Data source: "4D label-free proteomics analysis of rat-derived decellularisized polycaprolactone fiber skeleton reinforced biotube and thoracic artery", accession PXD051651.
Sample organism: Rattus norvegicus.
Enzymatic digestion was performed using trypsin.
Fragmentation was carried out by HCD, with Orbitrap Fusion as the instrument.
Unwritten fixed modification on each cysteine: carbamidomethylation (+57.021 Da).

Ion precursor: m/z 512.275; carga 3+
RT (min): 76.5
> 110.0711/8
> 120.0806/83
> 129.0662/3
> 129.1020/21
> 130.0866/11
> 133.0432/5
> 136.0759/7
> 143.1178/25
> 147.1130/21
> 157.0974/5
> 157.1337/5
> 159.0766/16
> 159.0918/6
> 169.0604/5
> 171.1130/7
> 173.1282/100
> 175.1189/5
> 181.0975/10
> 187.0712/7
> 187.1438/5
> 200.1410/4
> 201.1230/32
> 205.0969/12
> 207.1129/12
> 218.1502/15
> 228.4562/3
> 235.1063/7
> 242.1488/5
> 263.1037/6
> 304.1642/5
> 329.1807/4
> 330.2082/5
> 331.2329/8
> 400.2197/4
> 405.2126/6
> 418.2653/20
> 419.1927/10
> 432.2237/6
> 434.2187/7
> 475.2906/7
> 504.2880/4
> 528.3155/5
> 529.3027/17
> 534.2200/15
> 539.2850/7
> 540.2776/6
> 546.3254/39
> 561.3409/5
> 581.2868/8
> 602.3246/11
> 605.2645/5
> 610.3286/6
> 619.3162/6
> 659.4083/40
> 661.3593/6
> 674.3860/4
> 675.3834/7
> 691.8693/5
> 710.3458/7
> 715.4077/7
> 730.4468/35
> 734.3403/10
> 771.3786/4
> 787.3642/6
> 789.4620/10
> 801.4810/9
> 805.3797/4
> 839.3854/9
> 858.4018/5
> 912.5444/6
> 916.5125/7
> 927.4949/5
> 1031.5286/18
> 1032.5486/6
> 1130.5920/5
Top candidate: TVFGVDDAALQSLAK [0.99]
Modifications: none | Monoisotopic mass: 1533.8039 Da | Matched intensity: 68% | Bonds covered: 12 of 14 | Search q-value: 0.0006 | Precursor neutral mass: 1533.803 Da
Assigned peaks:
173.1282	a2
120.0806	imm. F
659.4083	y6
546.3254	y5
730.4468	y7
201.1230	b2
129.1020	y1-H2O
147.1130	y1
418.2653	y4
1031.5286	y10
529.3027	y5-NH3
159.0766	internal DA-CO
218.1502	y2
205.0969	internal FG
130.0866	y1-NH3
734.3403	b7
419.1927	internal FGVD
801.4810	y8
331.2329	y3
916.5125	y9
187.0712	internal DA
405.2126	b4
619.3162	b6
787.3642	b8-H2O
242.1488	internal LQ
330.2082	y6²⁺
858.4018	b9-H2O
1130.5920	y11
304.1642	internal VFG
157.0974	internal GV
528.3155	y5-H2O
805.3797	b8
200.1410	y2-H2O
329.1807	internal LQS
504.2880	b5
400.2197	internal ALQS